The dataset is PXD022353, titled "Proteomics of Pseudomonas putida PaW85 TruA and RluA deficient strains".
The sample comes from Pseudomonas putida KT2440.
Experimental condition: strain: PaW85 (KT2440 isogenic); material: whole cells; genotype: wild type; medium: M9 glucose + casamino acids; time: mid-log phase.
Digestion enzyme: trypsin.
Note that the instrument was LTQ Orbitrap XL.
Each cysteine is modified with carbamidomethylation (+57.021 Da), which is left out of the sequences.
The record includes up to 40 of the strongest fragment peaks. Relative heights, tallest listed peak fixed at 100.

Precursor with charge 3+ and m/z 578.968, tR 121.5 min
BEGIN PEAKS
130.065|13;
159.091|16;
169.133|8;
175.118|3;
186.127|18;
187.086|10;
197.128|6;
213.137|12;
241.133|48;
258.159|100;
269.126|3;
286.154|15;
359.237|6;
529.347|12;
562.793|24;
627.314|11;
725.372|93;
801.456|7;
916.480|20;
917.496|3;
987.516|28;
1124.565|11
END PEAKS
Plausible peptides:
- WVPVEHADSNAGLLAR - 99%
PTMs: none
Chemical formula: C77H119N23O23
Bond coverage: 9 of 15
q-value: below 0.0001
Order not shown by the fragments: W1-V2, P3-V4, S9-A11, G12-L13, L14-A15
Fragment ions: {"175.12": "y1", "359.24": "y3", "529.35": "y5", "801.46": "y8", "916.48": "y9", "987.52": "y10", "562.79": "y11(2+)", "627.31": "y12(2+)", "725.37": "y14(2+)", "286.15": "b2", "258.16": "a2", "169.13": "int. VP-CO", "197.13": "int. VP", "159.09": "W immonium"}